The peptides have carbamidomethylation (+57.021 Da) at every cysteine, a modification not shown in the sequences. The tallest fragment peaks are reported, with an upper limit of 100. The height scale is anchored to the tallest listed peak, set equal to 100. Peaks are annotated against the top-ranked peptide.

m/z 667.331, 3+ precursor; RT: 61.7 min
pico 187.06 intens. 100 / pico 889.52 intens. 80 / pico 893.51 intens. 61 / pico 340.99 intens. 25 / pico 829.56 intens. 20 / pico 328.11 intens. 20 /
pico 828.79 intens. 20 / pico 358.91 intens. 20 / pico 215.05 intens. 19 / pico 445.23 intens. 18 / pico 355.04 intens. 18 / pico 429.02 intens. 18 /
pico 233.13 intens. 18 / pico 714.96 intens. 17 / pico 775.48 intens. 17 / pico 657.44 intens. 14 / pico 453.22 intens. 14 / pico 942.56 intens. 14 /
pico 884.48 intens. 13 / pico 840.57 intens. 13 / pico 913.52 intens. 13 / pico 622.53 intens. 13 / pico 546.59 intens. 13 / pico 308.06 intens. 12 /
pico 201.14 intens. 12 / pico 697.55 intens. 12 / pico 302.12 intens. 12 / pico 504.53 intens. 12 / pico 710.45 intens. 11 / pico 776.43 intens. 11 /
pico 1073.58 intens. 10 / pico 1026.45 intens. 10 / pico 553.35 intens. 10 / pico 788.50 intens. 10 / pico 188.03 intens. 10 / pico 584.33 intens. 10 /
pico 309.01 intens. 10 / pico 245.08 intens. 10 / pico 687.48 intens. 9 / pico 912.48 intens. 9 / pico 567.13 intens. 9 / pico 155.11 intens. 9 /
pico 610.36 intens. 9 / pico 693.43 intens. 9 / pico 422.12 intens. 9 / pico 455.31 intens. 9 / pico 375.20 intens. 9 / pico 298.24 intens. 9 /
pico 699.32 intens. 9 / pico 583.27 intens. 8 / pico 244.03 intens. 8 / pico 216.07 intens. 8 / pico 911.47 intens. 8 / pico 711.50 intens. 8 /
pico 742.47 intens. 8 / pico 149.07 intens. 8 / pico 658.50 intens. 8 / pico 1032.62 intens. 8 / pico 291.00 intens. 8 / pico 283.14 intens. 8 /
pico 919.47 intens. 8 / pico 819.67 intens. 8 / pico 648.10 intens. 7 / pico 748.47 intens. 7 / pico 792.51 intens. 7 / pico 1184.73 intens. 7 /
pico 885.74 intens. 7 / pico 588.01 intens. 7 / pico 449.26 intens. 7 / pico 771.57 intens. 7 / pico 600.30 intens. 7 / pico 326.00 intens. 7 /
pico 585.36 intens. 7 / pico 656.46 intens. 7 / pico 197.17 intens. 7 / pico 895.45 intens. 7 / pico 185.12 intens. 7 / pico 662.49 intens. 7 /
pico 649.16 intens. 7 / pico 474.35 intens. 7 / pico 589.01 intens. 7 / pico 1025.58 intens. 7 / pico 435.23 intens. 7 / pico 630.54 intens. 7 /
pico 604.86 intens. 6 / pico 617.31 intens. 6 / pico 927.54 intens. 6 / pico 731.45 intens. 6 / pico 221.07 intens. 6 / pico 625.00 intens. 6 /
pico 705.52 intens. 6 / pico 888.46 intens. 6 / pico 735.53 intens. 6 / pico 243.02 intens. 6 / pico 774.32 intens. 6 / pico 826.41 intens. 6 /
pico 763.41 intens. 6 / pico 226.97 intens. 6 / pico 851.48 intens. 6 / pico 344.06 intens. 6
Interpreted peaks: {"155.11": "y1 +K[Label:13C(6)15N(2)]", "302.12": "y2 +F", "449.26": "y3 +F", "693.43": "y5 +DE", "829.56": "y6 +K[Label:13C(6)15N(2)]", "942.56": "y7 +L", "1184.73": "y9 +NQ", "657.44": "y10^2 +E", "714.96": "y11^2 +D", "771.57": "y12^2 +L", "828.79": "y13^2 +D", "893.51": "y14^2 +E", "215.05": "b2 +TI", "344.06": "b3 +E", "687.48": "b6 +DLD", "197.17": "b2-H2O", "187.06": "a2"}
Top candidate: TIEDLDENQLK[Label:13C(6)15N(2)]DEFFK[Label:13C(6)15N(2)] [very high, 99%]
Modifications: a heavy SILAC label on K11 and a heavy SILAC label on K16; Chemical formula: C76[13C]12H134N16[15N]4O32; Monoisotopic mass: 1998.9757 Da; Intensity explained: 28%; Bond coverage: 12 of 15; Source protein: Damage-control phosphatase ARMT1 (ARMT1, Q9H993); Neutral mass: 1998.971 Da; Residues whose order the peaks leave open: T1-I2, N8-Q9, D12-E13

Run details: Taxonomy: Homo sapiens. Sample conditions: strain: HEK293 Flp-In T-REx; material: whole cell lysate; medium: SILAC DMEM high glucose with 10% dialyzed FBS; time: 72 h after siRNA transfection; silac mix: TRABD siRNA versus non-targeting siRNA. Enzyme used for proteolysis: trypsin. Note that the data were acquired on Orbitrap Ascend with HCD fragmentation. Fragments were measured at unit resolution, so match them within 0.5 m/z.